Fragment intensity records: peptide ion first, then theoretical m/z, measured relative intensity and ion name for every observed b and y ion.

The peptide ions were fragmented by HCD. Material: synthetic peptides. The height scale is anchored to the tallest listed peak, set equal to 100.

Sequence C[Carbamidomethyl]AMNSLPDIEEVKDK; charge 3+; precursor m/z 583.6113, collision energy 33
(147.113 22) <y1>
(232.075 50) <b2>
(262.140 17) <y2>
(363.116 30) <b3>
(390.235 20) <y3>
(430.740 6) <y7²⁺>
(477.158 11) <b4>
(489.303 21) <y4>
(536.780 81) <y9²⁺>
(564.190 47) <b5>
(593.322 6) <y10²⁺>
(618.346 25) <y5>
(636.838 2) <y11²⁺>
(677.275 9) <b6>
(693.859 5) <y12²⁺>
(747.388 40) <y6>
(759.379 4) <y13²⁺>
(794.898 2) <y14²⁺>
(860.472 25) <y7>
(889.354 2) <b8>
(975.499 24) <y8>
(1072.552 100) <y9>
(1185.636 3) <y10>
(1272.668 3) <y11>
(1386.711 2) <y12>

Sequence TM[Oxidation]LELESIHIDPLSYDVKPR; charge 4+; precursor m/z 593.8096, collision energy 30
(175.119 45) <y1>
(249.090 38) <b2>
(250.171 56) <y4²⁺>
(272.172 46) <y2>
(307.685 21) <y5²⁺>
(389.216 19) <y6²⁺>
(397.212 13) <y10³⁺>
(400.267 34) <y3>
(432.732 16) <y7²⁺>
(480.593 18) <y12³⁺>
(499.335 50) <y4>
(518.288 24) <y13³⁺>
(535.763 15) <b9²⁺>
(537.801 100) <y9²⁺>
(547.298 34) <y14³⁺>
(590.312 60) <y15³⁺>
(595.314 73) <y10²⁺>
(614.362 61) <y5>
(628.007 69) <y16³⁺>
(651.856 26) <y11²⁺>
(671.021 84) <y17³⁺>
(776.928 37) <y13²⁺>
(777.425 61) <y6>
(820.444 32) <y14²⁺>
(864.457 54) <y7>
(884.965 21) <y15²⁺>
(937.448 22) <b16²⁺>
(941.507 31) <y16²⁺>
(1006.028 30) <y17²⁺>
(1074.594 29) <y9>
(1189.621 18) <y10>

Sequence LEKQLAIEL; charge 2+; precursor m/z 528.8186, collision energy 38
(132.102 37) <y1>
(243.134 100) <b2>
(261.145 6) <y2>
(306.689 1) <b5²⁺>
(342.208 1) <b6²⁺>
(371.229 5) <b3>
(374.229 1) <y3>
(463.271 1) <b8²⁺>
(499.287 18) <b4>
(612.372 9) <b5>
(683.409 29) <b6>
(796.493 5) <b7>
(814.503 2) <y7>
(925.535 1) <b8>

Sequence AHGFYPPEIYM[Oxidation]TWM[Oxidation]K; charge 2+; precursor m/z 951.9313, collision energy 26
(209.103 61) <b2>
(266.125 27) <b3>
(294.148 6) <y2>
(413.193 44) <b4>
(480.228 3) <y3>
(576.257 100) <b5>
(581.275 4) <y4>
(664.307 10) <y10²⁺>
(673.309 7) <b6>
(728.311 1) <y5>
(891.374 5) <y6>
(899.405 3) <b8>
(916.413 5) <y14²⁺>
(1004.458 2) <y7>
(1012.489 4) <b9>
(1175.552 3) <b10>
(1230.553 8) <y9>
(1322.587 1) <b11>
(1327.606 79) <y10>
(1423.635 2) <b12>
(1490.669 8) <y11>
(1637.738 4) <y12>
(1694.759 10) <y13>

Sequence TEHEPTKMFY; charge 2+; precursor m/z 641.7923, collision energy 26
(182.081 14) <y1>
(231.098 6) <b2>
(329.150 39) <y2>
(368.156 31) <b3>
(412.201 4) <b7²⁺>
(460.190 5) <y3>
(477.721 32) <b8²⁺>
(497.199 53) <b4>
(526.747 100) <y8²⁺>
(551.255 77) <b9²⁺>
(588.285 5) <y4>
(591.268 6) <y9²⁺>
(594.252 2) <b5>
(689.333 2) <y5>
(695.299 6) <b6>
(786.385 63) <y6>
(823.394 14) <b7>
(915.428 16) <y7>
(954.435 22) <b8>
(1052.487 10) <y8>
(1101.503 10) <b9>

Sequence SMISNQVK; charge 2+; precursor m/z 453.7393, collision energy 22
(147.113 3) <y1>
(219.080 41) <b2>
(246.181 1) <y2>
(332.164 6) <b3>
(344.703 13) <y6²⁺>
(374.240 1) <y3>
(410.223 5) <y7²⁺>
(419.196 1) <b4>
(488.283 5) <y4>
(533.239 1) <b5>
(575.315 54) <y5>
(661.297 1) <b6>
(688.399 100) <y6>
(760.366 1) <b7>
(819.439 1) <y7>

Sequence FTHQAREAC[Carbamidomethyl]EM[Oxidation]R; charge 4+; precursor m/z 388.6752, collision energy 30
(175.119 64) <y1>
(193.595 8) <b3²⁺>
(249.123 9) <b2>
(290.812 4) <b7³⁺>
(314.491 10) <b8³⁺>
(322.154 81) <y2>
(371.193 14) <b6²⁺>
(386.182 16) <b3>
(435.193 62) <y10³⁺>
(435.714 55) <b7²⁺>
(451.197 60) <y3>
(468.875 55) <y11³⁺>
(471.233 72) <b8²⁺>
(484.208 3) <y7²⁺>
(514.241 4) <b4>
(519.726 37) <y8²⁺>
(551.248 18) <b9²⁺>
(583.756 100) <y9²⁺>
(611.228 3) <y4>
(652.285 7) <y10²⁺>
(682.265 5) <y5>
(870.422 4) <b7>

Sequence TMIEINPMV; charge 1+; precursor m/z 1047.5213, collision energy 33
(233.095 80) <b2>
(249.127 12) <y2>
(346.180 100) <y3>
(460.222 22) <y4>
(475.222 69) <b4>
(588.306 7) <b5>

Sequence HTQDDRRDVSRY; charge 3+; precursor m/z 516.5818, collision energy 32
(239.114 34) <b2>
(425.214 9) <y3>
(476.260 100) <y7²⁺>
(482.199 18) <b4>
(512.731 8) <b8²⁺>
(524.283 19) <y4>
(533.773 26) <y8²⁺>
(597.226 35) <b5>
(639.310 13) <y5>
(655.316 8) <y10²⁺>
(705.840 17) <y11²⁺>

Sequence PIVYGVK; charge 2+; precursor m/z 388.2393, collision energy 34
(147.113 100) <y1>
(211.144 42) <b2>
(246.181 12) <y2>
(303.203 30) <y3>
(310.213 14) <b3>
(466.266 49) <y4>
(565.334 57) <y5>
(678.419 36) <y6>

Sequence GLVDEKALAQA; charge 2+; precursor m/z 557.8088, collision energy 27
(171.113 59) <b2>
(218.114 30) <y2>
(270.181 26) <b3>
(289.151 16) <y3>
(385.208 10) <b4>
(402.235 3) <y4>
(413.737 2) <b8²⁺>
(449.256 6) <b9²⁺>
(472.756 10) <y9²⁺>
(473.272 8) <y5>
(513.285 10) <b10²⁺>
(514.251 7) <b5>
(601.367 12) <y6>
(642.346 4) <b6>
(713.383 26) <b7>
(730.409 23) <y7>
(826.467 42) <b8>
(845.436 100) <y8>
(897.504 67) <b9>
(944.505 55) <y9>
(1025.563 3) <b10>

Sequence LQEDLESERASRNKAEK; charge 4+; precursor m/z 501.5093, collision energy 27
(242.150 16) <b2>
(276.155 1) <y2>
(347.193 1) <y3>
(353.872 1) <y9³⁺>
(371.193 1) <b3>
(425.897 2) <y11³⁺>
(452.254 1) <y8²⁺>
(468.911 2) <y12³⁺>
(486.219 1) <b4>
(506.606 7) <y13³⁺>
(530.305 1) <y9²⁺>
(544.948 11) <y14³⁺>
(576.627 2) <b15³⁺>
(587.962 100) <y15³⁺>
(619.641 3) <b16³⁺>
(630.649 25) <y16³⁺>
(638.342 1) <y11²⁺>
(702.863 1) <y12²⁺>
(759.405 1) <y13²⁺>
(816.919 1) <y14²⁺>
(881.440 1) <y15²⁺>